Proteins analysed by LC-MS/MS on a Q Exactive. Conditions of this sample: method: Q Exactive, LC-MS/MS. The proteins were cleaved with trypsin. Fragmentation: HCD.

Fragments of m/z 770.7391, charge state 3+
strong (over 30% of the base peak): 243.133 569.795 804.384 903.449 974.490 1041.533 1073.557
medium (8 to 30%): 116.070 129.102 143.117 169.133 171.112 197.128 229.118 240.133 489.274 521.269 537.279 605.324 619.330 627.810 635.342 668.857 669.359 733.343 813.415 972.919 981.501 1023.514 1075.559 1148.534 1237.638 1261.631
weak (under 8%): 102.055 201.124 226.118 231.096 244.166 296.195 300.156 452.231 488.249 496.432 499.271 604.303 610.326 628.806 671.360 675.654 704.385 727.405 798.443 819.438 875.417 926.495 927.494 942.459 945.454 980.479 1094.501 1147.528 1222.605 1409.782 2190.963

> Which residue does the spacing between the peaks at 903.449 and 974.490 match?
Between the peaks lies a gap of 71.041, matching alanine (A), for which the residue mass is 71.037.

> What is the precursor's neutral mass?
Taking the proton mass 1.00728 off the m/z and then multiplying by 3 gives 2309.195 Da.

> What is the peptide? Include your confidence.
VEAARLSAQDPVVAVAEDGREK
Match confidence: 0.99
Alternatives: n/a

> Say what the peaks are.
102.055: immonium E
129.102: y1-H2O
143.117: internal-VA-CO
169.133: internal-PV-CO
171.112: internal-VA
197.128: internal-PV
201.124: a2
229.118: b2
296.195: internal-PVV
300.156: b3
452.231: y8^2
489.274: y4
521.269: b10^2
537.279: y10^2
569.795: b11^2
604.303: y5
610.326: b12-H2O^2
619.330: b12^2
635.342: y12^2
668.857: b13^2
669.359: b13^2 M+1
704.385: b14^2
727.405: b7
733.343: y6
798.443: b8
804.384: y7
903.449: y8
926.495: b9
927.494: b9 M+1
974.490: y9
1023.514: b10-H2O
1041.533: b10
1073.557: y10
1237.638: b12